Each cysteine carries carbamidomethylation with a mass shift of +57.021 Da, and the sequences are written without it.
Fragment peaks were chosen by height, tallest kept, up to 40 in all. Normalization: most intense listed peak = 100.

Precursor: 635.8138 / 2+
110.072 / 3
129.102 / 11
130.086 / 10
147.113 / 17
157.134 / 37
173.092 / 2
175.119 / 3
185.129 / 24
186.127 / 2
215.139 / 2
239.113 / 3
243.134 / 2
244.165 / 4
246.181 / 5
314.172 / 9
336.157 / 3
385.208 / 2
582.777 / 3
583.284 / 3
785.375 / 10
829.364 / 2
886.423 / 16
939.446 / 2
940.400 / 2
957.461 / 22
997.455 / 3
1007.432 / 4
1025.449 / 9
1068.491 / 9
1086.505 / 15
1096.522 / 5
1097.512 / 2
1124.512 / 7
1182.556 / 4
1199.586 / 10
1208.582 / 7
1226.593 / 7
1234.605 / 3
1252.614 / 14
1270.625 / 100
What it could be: no confident match

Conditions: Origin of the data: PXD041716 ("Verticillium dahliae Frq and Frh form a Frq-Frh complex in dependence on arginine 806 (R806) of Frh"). Species: Verticillium dahliae JR2. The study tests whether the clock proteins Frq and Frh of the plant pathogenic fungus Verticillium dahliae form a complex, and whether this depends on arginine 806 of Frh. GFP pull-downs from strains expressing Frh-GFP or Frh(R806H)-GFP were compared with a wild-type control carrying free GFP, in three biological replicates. Experimental condition: strain: JR2; material: mycelium; medium: simulated xylem medium; time: 2 days; extract: GFP pull-down eluate. Digestion was done with trypsin. Run on Q Exactive HF. Processing: isotope clusters collapsed and converted to charge 1; other peaks left as measured.